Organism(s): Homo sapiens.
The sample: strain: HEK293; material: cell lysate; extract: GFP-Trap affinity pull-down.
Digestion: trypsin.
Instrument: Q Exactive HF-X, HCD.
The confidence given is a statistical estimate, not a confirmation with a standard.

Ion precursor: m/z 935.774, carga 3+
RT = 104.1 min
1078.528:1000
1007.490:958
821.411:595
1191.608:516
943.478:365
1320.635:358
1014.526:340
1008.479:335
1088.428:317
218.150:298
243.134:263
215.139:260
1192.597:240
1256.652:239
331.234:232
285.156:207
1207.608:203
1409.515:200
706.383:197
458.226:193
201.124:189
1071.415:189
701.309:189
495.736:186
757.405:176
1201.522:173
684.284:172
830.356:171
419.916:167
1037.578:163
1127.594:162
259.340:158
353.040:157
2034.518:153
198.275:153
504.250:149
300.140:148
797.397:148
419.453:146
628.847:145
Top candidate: SLQENEEEEIGNLELAWDM[Oxidation]LDLAK (high, 99%)
Modified residues: oxidation on M19
Molecular formula: C120H189N29O46S
Explained intensity: 66%
Bond coverage: 13 of 23
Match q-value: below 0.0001
Neutral mass: 2804.300 Da
Residues the ladder does not order: S1-L2, Q3-E4, N5-E6, G11-E14, M19-D21, A23-K24
Fragment annotation:
m/z 1078.528: y9
m/z 1007.490: y8
m/z 821.411: y7
m/z 1191.608: y10
m/z 1014.526: y9-CH4SO
m/z 1088.428: b9
m/z 218.150: y2
m/z 243.134: internal EI
m/z 215.139: internal EI-CO
m/z 1256.652: y11-CH4SO
m/z 331.234: y3
m/z 285.156: internal IGN
m/z 706.383: y6
m/z 458.226: b4
m/z 201.124: b2
m/z 1071.415: b9-NH3
m/z 701.309: b6
m/z 495.736: y8-NH3^2
m/z 1201.522: b10
m/z 684.284: b6-NH3
m/z 830.356: b7
m/z 504.250: y8^2